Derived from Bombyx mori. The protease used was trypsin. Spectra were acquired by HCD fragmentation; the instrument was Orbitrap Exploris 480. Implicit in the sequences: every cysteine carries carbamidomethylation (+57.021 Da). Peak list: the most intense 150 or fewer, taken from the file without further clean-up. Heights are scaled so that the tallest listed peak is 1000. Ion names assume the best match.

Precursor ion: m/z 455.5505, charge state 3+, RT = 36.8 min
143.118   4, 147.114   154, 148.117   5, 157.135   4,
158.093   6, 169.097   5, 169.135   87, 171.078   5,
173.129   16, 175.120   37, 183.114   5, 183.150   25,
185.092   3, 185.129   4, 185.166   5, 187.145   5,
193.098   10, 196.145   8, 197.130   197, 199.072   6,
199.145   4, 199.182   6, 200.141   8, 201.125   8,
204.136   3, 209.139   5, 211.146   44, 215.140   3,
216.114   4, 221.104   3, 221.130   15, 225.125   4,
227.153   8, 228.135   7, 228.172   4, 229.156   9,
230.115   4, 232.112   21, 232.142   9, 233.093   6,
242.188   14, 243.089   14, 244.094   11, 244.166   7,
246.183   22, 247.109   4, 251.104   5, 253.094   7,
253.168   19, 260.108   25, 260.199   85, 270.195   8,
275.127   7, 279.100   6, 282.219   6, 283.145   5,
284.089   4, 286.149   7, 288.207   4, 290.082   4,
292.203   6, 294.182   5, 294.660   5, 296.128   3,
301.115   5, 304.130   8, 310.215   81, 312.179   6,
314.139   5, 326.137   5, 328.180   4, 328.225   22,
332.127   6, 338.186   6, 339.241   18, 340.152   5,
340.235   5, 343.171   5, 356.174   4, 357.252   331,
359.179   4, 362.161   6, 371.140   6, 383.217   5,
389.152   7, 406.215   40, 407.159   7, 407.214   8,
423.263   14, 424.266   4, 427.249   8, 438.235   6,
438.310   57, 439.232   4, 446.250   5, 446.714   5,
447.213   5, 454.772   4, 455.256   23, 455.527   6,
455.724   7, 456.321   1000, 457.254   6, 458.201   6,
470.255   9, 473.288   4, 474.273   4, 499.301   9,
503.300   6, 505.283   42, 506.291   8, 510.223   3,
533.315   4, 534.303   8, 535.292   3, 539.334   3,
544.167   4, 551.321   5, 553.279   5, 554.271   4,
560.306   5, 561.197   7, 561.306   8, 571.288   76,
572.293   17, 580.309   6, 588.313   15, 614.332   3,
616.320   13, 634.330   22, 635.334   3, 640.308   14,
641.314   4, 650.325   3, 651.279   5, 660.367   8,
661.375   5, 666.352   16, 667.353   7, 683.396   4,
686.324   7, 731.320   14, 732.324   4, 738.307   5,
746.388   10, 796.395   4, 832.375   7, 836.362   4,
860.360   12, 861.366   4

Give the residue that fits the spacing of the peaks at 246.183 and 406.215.
Subtraction gives 160.032, which matches the residue mass of cysteine (C) with carbamidomethylation (160.031).

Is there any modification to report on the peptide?
No, none to report.

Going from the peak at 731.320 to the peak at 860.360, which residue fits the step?
The gap is 129.040, which matches glutamate (E), residue mass 129.043.

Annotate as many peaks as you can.
147.114 y1 +K, 246.183 y2 +V, 406.215 y3 +C, 505.283 y4 +V, 634.330 y5 +E, 270.195 b2 +LR, 571.288 b5 +EGD, 286.149 b5++, 731.320 b6 +C, 860.360 b7 +E, 228.172 y2-H2O, 229.156 y2-NH3, 616.320 y5-H2O, 253.168 b2-NH3, 439.232 b4-NH3, 553.279 b5-H2O, 359.179 internal-VCV, 371.140 internal-CEV-H2O, 389.152 internal-CEV, 458.201 internal-REGD, 148.117 y1 isotope, 407.214 y3 isotope, 506.291 y4 isotope, 572.293 b5 isotope, 635.334 y5 isotope, 732.324 b6 isotope, 861.366 b7 isotope

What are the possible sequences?
LREGDCEVCVK 0.99

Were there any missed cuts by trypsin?
1 missed, following R2.

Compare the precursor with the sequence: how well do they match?
Computed m/z 455.5481, giving +5.3 ppm error.